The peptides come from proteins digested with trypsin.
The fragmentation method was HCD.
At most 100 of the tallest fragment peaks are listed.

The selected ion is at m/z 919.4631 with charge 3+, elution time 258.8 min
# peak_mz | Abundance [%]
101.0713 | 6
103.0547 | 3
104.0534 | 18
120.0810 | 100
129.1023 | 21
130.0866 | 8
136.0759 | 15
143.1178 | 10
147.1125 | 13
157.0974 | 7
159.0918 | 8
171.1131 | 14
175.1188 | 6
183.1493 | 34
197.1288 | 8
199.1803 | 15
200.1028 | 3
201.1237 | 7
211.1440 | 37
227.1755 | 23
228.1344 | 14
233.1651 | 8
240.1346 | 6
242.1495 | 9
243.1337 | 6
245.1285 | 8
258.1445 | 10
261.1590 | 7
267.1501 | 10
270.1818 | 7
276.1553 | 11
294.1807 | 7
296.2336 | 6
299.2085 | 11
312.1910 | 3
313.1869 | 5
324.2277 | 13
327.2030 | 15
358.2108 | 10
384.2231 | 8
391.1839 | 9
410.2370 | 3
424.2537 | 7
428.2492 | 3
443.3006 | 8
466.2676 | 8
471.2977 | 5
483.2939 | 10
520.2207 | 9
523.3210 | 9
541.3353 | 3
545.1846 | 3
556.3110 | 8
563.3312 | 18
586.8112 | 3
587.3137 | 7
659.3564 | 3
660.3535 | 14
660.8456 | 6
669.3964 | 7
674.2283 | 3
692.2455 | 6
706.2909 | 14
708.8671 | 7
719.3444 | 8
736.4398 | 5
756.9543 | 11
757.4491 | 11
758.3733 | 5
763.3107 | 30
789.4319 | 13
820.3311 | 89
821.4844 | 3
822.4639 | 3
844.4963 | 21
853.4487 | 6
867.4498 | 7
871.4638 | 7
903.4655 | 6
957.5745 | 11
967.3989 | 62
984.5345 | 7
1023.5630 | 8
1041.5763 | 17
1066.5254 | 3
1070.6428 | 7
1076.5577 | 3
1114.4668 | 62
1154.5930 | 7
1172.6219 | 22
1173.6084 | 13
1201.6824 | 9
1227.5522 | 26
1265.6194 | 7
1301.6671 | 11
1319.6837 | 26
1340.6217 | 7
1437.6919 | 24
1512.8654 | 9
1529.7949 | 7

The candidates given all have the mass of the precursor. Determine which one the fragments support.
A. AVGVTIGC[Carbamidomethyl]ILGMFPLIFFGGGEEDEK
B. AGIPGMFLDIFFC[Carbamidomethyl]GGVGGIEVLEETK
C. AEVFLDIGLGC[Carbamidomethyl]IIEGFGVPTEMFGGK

Option A: AVGVTIGC[Carbamidomethyl]ILGMFPLIFFGGGEEDEK.

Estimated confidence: 99%
Ions assigned:
* 147.1125 = y1 +K
* 276.1553 = y2 +E
* 391.1839 = y3 +D
* 520.2207 = y4 +E
* 706.2909 = y6 +GE
* 763.3107 = y7 +G
* 820.3311 = y8 +G
* 967.3989 = y9 +F
* 1114.4668 = y10 +F
* 1227.5522 = y11 +I
* 1340.6217 = y12 +L
* 1437.6919 = y13 +P
* 719.3444 = y13²⁺
* 171.1131 = b2 +AV
* 228.1344 = b3 +G
* 327.2030 = b4 +V
* 428.2492 = b5 +T
* 541.3353 = b6 +I
* 871.4638 = b9 +GC[Carbamidomethyl]I
* 1041.5763 = b11 +LG
* 1172.6219 = b12 +M
* 1319.6837 = b13 +F
* 129.1023 = y1-H2O
* 130.0866 = y1-NH3
* 258.1445 = y2-H2O
* 410.2370 = b5-H2O
* 523.3210 = b6-H2O
* 853.4487 = b9-H2O
* 1023.5630 = b11-H2O
* 1154.5930 = b12-H2O
* 1301.6671 = b13-H2O
* 143.1178 = a2
* 299.2085 = a4
* 157.0974 = internal VG
* 183.1493 = internal PL-CO
* 199.1803 = internal IL-CO
* 201.1237 = internal VT
* 211.1440 = internal PL
* 227.1755 = internal IL
* 233.1651 = internal IF-CO
* 245.1285 = internal FP
* 261.1590 = internal IF
* 324.2277 = internal PLI
* 358.2108 = internal FPL
* 471.2977 = internal FPLI
* 104.0534 = imm M
* 120.0810 = imm F